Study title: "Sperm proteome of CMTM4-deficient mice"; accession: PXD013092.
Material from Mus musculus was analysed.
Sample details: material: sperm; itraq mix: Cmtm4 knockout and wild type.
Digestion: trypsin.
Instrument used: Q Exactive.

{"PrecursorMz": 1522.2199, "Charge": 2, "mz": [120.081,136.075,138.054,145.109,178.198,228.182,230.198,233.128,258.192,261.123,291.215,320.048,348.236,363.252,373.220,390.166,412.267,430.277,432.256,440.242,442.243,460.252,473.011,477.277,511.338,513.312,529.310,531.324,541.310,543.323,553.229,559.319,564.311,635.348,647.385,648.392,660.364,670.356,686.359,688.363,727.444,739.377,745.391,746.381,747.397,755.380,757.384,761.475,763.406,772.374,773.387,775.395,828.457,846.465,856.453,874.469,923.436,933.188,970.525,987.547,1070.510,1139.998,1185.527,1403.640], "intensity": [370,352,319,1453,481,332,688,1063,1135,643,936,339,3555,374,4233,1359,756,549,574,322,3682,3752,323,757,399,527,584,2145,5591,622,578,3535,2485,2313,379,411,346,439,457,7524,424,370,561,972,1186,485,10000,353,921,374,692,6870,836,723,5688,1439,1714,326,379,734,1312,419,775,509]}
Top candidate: [iTRAQ4plex]-LDSVESVLPYEYTAFDFC[Carbamidomethyl]QASEGK[iTRAQ4plex] (0.99)
Modified residues: an iTRAQ 4-plex tag on the N-terminus, carbamidomethylation on C18 and an iTRAQ 4-plex tag on K24 | Theoretical neutral mass: 3042.4412 Da | Intensity explained: 88% | From protein: Transmembrane 9 superfamily member 2 (Tm9sf2, P58021) | Position in protein: 66-89 | Protein's organism: Mus musculus | Neutral mass: 3042.425 Da | Order not fixed by the main ion series: P9-T13, A14-F15
Labelled peaks: 120.081 -> imm F; 136.075 -> imm Y; 145.109 -> intact tag; 230.198 -> a1; 233.128 -> internal-PY-CO; 258.192 -> b1; 261.123 -> internal-PY; 291.215 -> y1; 348.236 -> y2; 373.220 -> b2; 390.166 -> internal-PYE; 432.256 -> a3; 442.243 -> b3-H2O; 460.252 -> b3; 477.277 -> y3; 531.324 -> a4; 541.310 -> b4-H2O; 553.229 -> internal-PYEY; 559.319 -> b4; 564.311 -> y4; 635.348 -> y5; 660.364 -> a5; 670.356 -> b5-H2O; 688.363 -> b5; 745.391 -> y6-H2O; 746.381 -> y6-NH3; 747.397 -> a6; 757.384 -> b6-H2O; 763.406 -> y6; 775.395 -> b6; 846.465 -> a7; 856.453 -> b7-H2O; 874.469 -> b7; 923.436 -> y7; 987.547 -> b8; 1070.510 -> y8; 1185.527 -> y9; 1403.640 -> y11